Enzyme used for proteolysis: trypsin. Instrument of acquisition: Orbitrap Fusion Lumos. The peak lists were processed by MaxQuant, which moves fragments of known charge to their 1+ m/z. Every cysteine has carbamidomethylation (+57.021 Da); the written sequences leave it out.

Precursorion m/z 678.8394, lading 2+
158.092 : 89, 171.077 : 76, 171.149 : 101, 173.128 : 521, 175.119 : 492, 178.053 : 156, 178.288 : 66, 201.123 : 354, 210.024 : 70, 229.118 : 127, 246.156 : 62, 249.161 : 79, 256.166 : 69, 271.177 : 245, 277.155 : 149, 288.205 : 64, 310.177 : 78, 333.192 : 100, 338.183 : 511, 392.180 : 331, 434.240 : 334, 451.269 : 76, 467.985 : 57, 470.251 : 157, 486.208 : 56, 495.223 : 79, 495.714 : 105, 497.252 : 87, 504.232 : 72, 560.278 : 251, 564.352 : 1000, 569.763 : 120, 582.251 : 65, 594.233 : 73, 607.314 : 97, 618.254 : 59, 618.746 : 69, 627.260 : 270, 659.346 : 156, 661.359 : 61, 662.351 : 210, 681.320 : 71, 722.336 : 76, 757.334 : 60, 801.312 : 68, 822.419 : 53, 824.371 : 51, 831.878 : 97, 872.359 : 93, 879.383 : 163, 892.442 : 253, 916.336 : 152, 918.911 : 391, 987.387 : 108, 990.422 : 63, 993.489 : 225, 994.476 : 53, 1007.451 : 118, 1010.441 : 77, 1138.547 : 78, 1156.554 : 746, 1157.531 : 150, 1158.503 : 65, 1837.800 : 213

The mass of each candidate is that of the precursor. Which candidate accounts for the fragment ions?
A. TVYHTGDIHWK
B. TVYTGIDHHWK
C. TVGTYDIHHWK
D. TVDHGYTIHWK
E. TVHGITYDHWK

Candidate B.

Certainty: near certain, 99%
Assignments: 333.192 [y2], 470.251 [y3], 607.314 [y4], 722.336 [y5], 892.442 [y7], 993.489 [y8], 497.252 [y8 2+], 1156.554 [y9], 201.123 [b2], 1138.547 [y9-H2O], 173.128 [a2]